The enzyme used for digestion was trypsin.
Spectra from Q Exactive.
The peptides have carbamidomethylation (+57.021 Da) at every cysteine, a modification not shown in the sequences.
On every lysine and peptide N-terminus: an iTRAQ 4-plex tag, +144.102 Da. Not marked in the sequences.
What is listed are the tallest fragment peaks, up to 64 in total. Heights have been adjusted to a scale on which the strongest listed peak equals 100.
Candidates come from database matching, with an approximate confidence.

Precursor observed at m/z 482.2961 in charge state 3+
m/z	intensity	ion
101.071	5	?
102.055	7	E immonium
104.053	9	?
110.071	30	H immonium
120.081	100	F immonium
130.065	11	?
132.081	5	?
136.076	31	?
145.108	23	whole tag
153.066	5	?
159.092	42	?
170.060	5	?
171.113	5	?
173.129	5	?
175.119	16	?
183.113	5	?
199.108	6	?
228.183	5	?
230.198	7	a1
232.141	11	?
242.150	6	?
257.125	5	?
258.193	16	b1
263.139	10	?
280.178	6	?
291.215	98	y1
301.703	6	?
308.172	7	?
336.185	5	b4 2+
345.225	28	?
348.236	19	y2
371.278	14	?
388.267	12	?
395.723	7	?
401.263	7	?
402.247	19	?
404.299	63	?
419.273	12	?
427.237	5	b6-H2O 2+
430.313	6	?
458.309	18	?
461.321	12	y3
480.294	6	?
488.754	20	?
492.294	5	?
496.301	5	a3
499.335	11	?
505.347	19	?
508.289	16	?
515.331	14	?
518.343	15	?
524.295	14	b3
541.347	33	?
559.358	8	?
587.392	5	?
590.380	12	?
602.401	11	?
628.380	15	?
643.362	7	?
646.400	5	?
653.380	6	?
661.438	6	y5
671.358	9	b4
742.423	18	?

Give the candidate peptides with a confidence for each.
IEHFISILGK (confident, 99%)

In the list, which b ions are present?
b1, b3 and b4.